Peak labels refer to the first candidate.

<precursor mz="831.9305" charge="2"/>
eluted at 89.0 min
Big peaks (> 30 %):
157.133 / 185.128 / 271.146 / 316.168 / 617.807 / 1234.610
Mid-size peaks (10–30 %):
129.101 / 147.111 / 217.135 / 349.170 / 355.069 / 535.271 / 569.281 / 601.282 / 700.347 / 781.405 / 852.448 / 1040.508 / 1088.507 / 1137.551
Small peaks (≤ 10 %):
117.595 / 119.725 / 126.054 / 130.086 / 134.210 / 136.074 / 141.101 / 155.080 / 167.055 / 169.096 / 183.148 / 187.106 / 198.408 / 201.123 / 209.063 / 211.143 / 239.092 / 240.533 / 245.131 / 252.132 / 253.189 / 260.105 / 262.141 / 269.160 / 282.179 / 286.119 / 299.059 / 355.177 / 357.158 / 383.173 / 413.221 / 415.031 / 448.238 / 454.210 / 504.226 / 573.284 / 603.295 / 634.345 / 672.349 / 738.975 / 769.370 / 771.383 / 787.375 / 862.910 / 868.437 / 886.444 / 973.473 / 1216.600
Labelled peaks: 129.101: y1-H2O+ | 130.086: y1-NH3+ | 147.111: y1+ | 155.080: internal-PG | 157.133: a2+ | 169.096: internal-VS-H2O | 183.148: internal-LP-CO | 185.128: b2+ | 187.106: internal-VS | 211.143: internal-LP | 217.135: internal-LM-CO | 245.131: internal-LM | 252.132: internal-PPG | 260.105: internal-GMA | 262.141: y2+ | 286.119: internal-PGM | 316.168: b3+ | 349.170: y3+ | 357.158: internal-PGMA | 383.173: internal-PPGM | 448.238: y4+ | 454.210: internal-PPGMA | 504.226: internal-PGMAF | 535.271: y5+ | 569.281: y11++ | 601.282: internal-PPGMAF | 603.295: internal-PGMAFV | 617.807: y12++ | 634.345: y6+ | 781.405: y7+ | 852.448: y8+ | 1040.508: y10+ | 1137.551: y11+ | 1216.600: y12-H2O+ | 1234.610: y12+
Proposed peptide: ALMLPPGMAFVSVSDK
Confidence: near certain
Calculated monoisotopic mass: 1661.8521 Da; Precursor error: -3.4 ppm; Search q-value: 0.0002; Protein match: Serine-glyoxylate transaminase (sgaA, A0A0K2GGS4); Residues: 192-207; Measured neutral mass: 1661.846 Da

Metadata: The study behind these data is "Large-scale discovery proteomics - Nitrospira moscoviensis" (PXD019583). organism=Nitrospira moscoviensis. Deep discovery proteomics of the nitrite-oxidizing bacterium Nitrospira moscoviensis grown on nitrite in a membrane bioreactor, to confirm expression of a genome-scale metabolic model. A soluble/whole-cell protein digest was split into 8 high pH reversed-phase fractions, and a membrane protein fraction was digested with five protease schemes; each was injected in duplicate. The peptides result from digestion with trypsin. Mass spectrometer used: Q Exactive.